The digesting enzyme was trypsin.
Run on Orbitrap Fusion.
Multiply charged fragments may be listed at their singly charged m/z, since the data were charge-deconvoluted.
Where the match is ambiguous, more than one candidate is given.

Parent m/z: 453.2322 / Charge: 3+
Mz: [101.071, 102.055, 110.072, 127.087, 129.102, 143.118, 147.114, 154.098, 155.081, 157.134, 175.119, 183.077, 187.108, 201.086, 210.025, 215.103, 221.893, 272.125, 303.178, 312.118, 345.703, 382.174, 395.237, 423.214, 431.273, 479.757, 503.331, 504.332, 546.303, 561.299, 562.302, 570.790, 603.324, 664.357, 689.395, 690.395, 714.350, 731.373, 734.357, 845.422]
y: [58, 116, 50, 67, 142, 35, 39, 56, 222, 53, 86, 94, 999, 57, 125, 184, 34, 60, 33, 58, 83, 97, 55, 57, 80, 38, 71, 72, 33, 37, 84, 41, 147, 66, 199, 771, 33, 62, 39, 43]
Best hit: QAEALNQGDKQR
Posterior probability: 0.99
PTMs: none
Precursor mass error: +0.1 ppm
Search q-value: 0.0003
Observed mass: 1356.675 Da
Matched peaks: [(175.119, "y1"), (303.178, "y2"), (431.273, "y3"), (546.303, "y4"), (603.324, "y5"), (731.373, "y6"), (845.422, "y7"), (423.214, "y7^2+"), (479.757, "y8^2+"), (714.350, "y6-NH3"), (570.790, "y10-H2O^2+"), (183.077, "b2-NH3"), (312.118, "b3-NH3"), (382.174, "b4-H2O"), (101.071, "a1"), (272.125, "int. AEA"), (102.055, "Imm-E")]